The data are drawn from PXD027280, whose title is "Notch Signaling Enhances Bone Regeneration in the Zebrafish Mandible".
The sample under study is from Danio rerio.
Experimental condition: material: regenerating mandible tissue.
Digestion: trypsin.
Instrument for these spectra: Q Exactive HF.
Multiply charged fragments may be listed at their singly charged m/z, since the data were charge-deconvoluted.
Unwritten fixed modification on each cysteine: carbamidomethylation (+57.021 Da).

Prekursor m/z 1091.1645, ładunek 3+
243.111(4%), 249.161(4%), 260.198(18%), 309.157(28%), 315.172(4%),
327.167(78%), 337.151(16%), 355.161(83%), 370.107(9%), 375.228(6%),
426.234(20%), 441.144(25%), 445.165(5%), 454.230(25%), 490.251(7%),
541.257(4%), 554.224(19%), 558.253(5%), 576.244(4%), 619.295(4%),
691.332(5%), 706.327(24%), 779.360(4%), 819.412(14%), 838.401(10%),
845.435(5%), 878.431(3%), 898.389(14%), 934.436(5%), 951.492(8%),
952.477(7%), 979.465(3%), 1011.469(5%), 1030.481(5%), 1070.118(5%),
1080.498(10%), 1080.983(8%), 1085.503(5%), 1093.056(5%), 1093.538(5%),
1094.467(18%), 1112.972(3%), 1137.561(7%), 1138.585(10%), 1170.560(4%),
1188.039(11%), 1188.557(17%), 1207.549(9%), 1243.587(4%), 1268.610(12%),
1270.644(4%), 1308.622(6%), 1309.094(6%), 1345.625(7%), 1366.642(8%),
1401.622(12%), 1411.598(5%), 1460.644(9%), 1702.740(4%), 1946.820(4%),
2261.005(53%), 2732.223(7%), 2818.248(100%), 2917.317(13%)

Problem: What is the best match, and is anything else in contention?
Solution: [Gln->pyro-Glu]-QGSVVSDNQLTTLEDLEDHICDISEDDLK, confident

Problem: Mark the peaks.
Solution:
- y2, 260.198
- y3, 375.228
- y4, 490.251
- y5, 619.295
- y6, 706.327
- y7, 819.412
- y8, 934.436
- y9, 1094.467
- y10, 1207.549
- y18^2, 1080.498
- y19, 2261.005
- y22^2, 1308.622
- y24, 2818.248
- y25, 2917.317
- b4, 355.161
- b5, 454.230
- b6, 541.257
- b9, 898.389
- b10, 1011.469
- b4-H2O, 337.151
- b20-NH3^2, 1080.983
- a4, 327.167
- a5, 426.234
- parent-NH3^3, 1085.503
- int(NQ), 243.111
- int(SDNQ), 445.165

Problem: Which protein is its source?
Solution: [histone H3]-lysine(4) N-trimethyltransferase (smyd1b, Q2MJQ9), residues 112 to 140.

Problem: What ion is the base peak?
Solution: What appears at m/z 2818.248 is y24, namely the last 24 residues (SDNQLTTLEDLEDHICDISEDDLK), charge 1+.